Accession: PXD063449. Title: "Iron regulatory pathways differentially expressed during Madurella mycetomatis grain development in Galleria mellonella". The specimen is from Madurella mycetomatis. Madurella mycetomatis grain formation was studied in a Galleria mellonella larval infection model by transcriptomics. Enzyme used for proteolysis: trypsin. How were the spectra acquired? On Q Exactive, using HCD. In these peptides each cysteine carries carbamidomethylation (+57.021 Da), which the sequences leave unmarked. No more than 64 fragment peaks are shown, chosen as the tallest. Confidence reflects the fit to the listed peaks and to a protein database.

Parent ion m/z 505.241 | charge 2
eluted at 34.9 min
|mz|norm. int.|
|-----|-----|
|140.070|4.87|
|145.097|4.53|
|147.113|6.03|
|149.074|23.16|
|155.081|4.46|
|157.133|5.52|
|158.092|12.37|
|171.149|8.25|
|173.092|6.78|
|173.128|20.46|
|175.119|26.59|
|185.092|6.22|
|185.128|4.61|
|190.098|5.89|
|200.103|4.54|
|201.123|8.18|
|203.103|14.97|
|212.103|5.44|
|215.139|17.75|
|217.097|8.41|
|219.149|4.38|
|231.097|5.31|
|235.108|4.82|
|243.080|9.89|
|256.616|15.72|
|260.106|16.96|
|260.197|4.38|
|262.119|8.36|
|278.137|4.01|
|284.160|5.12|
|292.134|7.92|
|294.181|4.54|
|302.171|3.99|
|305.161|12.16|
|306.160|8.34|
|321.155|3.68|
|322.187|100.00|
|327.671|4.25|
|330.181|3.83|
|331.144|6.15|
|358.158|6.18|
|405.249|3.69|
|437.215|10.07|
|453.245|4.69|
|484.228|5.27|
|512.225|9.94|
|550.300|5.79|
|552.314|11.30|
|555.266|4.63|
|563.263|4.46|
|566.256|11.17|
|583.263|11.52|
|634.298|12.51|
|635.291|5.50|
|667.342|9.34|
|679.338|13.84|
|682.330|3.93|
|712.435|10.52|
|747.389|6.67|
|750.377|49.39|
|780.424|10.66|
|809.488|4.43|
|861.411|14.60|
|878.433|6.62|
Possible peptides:
* MQALEDFR 99%
PTMs: none | Monoisotopic mass: 1008.4699 Da | Share of listed intensity explained: 46% | Bonds covered: 7 of 7 | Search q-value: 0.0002 | Organism: Madurella mycetomatis | Specificity: one end was not made by the enzyme
Explained peaks: int(AL-28) (157.133); y1-17 (158.092); y1 (175.119); int(AL) (185.128); int(QA) (200.103); b2-17 (243.080); b2 (260.106); y2-17 (305.161); y2 (322.187); b3 (331.144); int(LED) (358.158); y3 (437.215); y4 (566.256); y5 (679.338); y6 (750.377); y7-17 (861.411); y7 (878.433)